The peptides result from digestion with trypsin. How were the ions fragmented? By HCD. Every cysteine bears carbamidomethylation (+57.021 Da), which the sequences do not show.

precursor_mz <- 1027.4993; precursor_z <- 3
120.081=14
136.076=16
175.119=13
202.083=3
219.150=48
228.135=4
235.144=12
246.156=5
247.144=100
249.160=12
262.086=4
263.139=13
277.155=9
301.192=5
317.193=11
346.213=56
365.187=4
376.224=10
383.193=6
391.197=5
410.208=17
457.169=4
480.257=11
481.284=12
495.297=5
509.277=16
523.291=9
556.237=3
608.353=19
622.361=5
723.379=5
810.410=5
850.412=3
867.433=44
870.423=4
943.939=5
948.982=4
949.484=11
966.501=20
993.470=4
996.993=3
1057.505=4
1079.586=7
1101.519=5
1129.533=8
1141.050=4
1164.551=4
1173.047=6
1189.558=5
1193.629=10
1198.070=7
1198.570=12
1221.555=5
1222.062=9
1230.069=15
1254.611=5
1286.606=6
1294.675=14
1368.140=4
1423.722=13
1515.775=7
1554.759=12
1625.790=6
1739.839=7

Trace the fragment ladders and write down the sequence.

Precursor neutral mass is 3079.476 Da (m/z 1027.4993, charge state 3+).

The y-ion series, read from the C-terminus, with a start of 19.018 (water plus a proton):
y1 175.119: +156.101 = R
y2 246.156: +71.037 = A
y3 317.193: +71.037 = A
y4 480.257: +163.064 = Y
y5 608.353: +128.096 = K
y6 723.379: +115.026 = D
y7 810.410: +87.031 = S
y8 867.433: +57.023 = G
y9 966.501: +99.068 = V
y10 1079.586: +113.085 = L/I
y11 1193.629: +114.043 = N
y12 1294.675: +101.046 = T
y13 1423.722: +129.047 = E
y14 1554.759: +131.037 = M
y15 1625.790: +71.031 = A
y16 1739.839: +114.049 = N
Beyond the last y ion, up to the whole peptide (MH+): 1340.64 = a stretch of undetermined residues

The b ions, taken from the N-terminus, build up from a proton (1.007):
b2 247.144: +246.137 = a gap that could be F + V
b3 346.213: +99.069 = V
b4 509.277: +163.064 = Y
b5 622.361: +113.084 = L/I

b 622.361 plus y 1739.839 differs from the neutral mass plus two protons by 719.29 = a stretch of undetermined residues

Sequence with mass gaps: <246.137>VYL<719.29>NAMETNLVGSDKYAAR. L stands for leucine or isoleucine, which have the same mass.

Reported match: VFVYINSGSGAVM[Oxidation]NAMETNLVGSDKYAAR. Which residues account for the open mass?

246.137 = VF (calculated 246.137)
719.29 = NSGSGAVM[Oxidation] (calculated 719.291)
Its calculated mass is 3079.474 Da, and the precursor gives 3079.476.

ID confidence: firm
Ion assignments:
120.081 immonium F
136.076 immonium Y
175.119 y1
202.083 NS internal
219.150 a2
228.135 IN internal
235.144 VY-CO internal
246.156 y2
247.144 b2
249.160 YI-CO internal
262.086 M[Oxidation]N internal
263.139 VY internal
277.155 YI internal
317.193 y3
346.213 b3
376.224 VYI internal
391.197 YIN internal
410.208 FVY internal
480.257 y4
481.284 a4
509.277 b4
523.291 FVYI internal
608.353 y5
622.361 b5
723.379 y6
810.410 y7
850.412 y8-NH3
867.433 y8
870.423 y16++
943.939 y17++
949.484 b9-H2O
966.501 y9
993.470 y18++
1057.505 y20++
1079.586 y10
1129.533 y22++
1141.050 y23-CH4SO++
1173.047 y23++
1193.629 y11
1198.070 y24-CH4SO++
1198.570 y24-CH4SO++ isotope
1221.555 y24-NH3++
1222.062 y24-NH3++ isotope
1230.069 y24++
1254.611 y25-CH4SO++
1286.606 y25++
1294.675 y12
1368.140 y26++
1423.722 y13
1554.759 y14
1625.790 y15
1739.839 y16